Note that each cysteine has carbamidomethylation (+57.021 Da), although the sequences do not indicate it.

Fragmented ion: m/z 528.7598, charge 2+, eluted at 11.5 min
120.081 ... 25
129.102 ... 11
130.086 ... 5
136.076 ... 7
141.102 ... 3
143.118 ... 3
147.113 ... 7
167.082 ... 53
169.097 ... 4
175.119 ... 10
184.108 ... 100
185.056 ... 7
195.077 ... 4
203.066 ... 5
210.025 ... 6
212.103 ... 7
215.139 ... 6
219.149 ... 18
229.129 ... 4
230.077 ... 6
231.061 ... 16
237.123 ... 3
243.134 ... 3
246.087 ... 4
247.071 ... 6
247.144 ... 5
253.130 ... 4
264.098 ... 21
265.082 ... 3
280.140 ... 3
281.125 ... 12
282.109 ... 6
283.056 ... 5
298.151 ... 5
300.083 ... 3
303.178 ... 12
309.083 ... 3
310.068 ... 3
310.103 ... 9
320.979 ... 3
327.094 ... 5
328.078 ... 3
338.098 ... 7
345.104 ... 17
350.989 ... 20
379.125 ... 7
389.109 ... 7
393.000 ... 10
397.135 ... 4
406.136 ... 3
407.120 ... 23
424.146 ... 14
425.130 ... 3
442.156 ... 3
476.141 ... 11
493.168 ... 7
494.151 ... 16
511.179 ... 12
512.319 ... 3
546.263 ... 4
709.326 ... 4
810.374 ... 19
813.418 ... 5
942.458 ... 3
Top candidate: FVTYQDQR
Estimated probability: 0.99
Other contenders: none
Mods: none
Backbone bonds with an ion: 5 of 7
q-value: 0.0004
Measured neutral mass: 1055.505 Da
Ions assigned:
120.081 ... 25 = Imm-F
129.102 ... 11 = unknown
130.086 ... 5 = unknown
136.076 ... 7 = Imm-Y
141.102 ... 3 = unknown
143.118 ... 3 = unknown
147.113 ... 7 = unknown
167.082 ... 53 = unknown
169.097 ... 4 = unknown
175.119 ... 10 = y1
184.108 ... 100 = unknown
185.056 ... 7 = unknown
195.077 ... 4 = unknown
203.066 ... 5 = unknown
210.025 ... 6 = unknown
212.103 ... 7 = unknown
215.139 ... 6 = unknown
219.149 ... 18 = a2
229.129 ... 4 = unknown
230.077 ... 6 = unknown
231.061 ... 16 = unknown
237.123 ... 3 = unknown
243.134 ... 3 = unknown
246.087 ... 4 = unknown
247.071 ... 6 = unknown
247.144 ... 5 = b2
253.130 ... 4 = unknown
264.098 ... 21 = unknown
265.082 ... 3 = unknown
280.140 ... 3 = unknown
281.125 ... 12 = unknown
282.109 ... 6 = unknown
283.056 ... 5 = unknown
298.151 ... 5 = unknown
300.083 ... 3 = unknown
303.178 ... 12 = y2
309.083 ... 3 = unknown
310.068 ... 3 = unknown
310.103 ... 9 = unknown
320.979 ... 3 = unknown
327.094 ... 5 = unknown
328.078 ... 3 = unknown
338.098 ... 7 = unknown
345.104 ... 17 = unknown
350.989 ... 20 = unknown
379.125 ... 7 = unknown
389.109 ... 7 = unknown
393.000 ... 10 = unknown
397.135 ... 4 = unknown
406.136 ... 3 = unknown
407.120 ... 23 = unknown
424.146 ... 14 = unknown
425.130 ... 3 = unknown
442.156 ... 3 = unknown
476.141 ... 11 = unknown
493.168 ... 7 = unknown
494.151 ... 16 = unknown
511.179 ... 12 = unknown
512.319 ... 3 = unknown
546.263 ... 4 = y4
709.326 ... 4 = y5
810.374 ... 19 = y6
813.418 ... 5 = unknown
942.458 ... 3 = unknown

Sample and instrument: Source species: Homo sapiens. The sample: material: oocyte (single cell); time: metaphase II; treatment: in vivo maturation. Digest: trypsin. Which instrument and fragmentation? Q Exactive HF and HCD.